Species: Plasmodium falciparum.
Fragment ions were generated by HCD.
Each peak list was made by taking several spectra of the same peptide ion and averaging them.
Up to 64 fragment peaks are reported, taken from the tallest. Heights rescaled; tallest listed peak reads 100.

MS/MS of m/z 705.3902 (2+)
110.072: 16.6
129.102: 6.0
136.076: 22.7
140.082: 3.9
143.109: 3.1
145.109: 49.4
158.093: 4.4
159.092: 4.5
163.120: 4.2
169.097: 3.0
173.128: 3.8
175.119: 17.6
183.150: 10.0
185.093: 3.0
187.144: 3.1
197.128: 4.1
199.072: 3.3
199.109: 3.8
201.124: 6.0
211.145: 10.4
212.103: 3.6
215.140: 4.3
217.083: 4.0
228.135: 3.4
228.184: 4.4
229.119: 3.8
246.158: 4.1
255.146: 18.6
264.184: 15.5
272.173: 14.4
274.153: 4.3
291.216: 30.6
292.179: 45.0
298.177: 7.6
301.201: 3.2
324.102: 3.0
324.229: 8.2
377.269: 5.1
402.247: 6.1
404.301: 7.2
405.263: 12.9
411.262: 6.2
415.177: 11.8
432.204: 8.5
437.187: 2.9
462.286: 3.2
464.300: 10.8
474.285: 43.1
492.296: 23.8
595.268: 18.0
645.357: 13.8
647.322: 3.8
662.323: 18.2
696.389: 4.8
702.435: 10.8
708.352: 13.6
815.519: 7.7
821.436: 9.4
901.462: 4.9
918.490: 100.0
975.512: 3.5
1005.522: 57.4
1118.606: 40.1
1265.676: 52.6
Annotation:
175.119 y1
272.173 y2
432.204 y3
595.268 y4
708.352 y5
821.436 y6
918.490 y7
1005.522 y8
1118.606 y9
292.179 b1
405.263 b2
492.296 b3
702.435 b5
815.519 b6
158.093 y1-NH3
255.146 y2-NH3
415.177 y3-NH3
901.462 y7-NH3
474.285 b3-H2O
264.184 a1
377.269 a2
464.300 a3
696.389 p-H2O^2+
173.128 internal LS-CO
183.150 internal PL-CO
185.093 internal SP
201.124 internal LS
211.145 internal PL
298.177 internal LSP
324.102 internal YC[Carbamidomethyl]
324.229 internal PLL
411.262 internal LSPL
437.187 internal LYC[Carbamidomethyl]
647.322 internal PLLYC[Carbamidomethyl]
136.076 imm(Y)
145.109 whole tag
Candidates, best first: {"[iTRAQ4plex]-FLSPLLYC[Carbamidomethyl]PR": 0.99}
Mods: an iTRAQ 4-plex tag on the N-terminus and carbamidomethylation on C8
Chemical formula: C64[13C]3H104N15[15N]O15S
Calculated mass: 1408.7659 Da
Backbone bonds with an ion: 9 of 9
Order taken from the database: none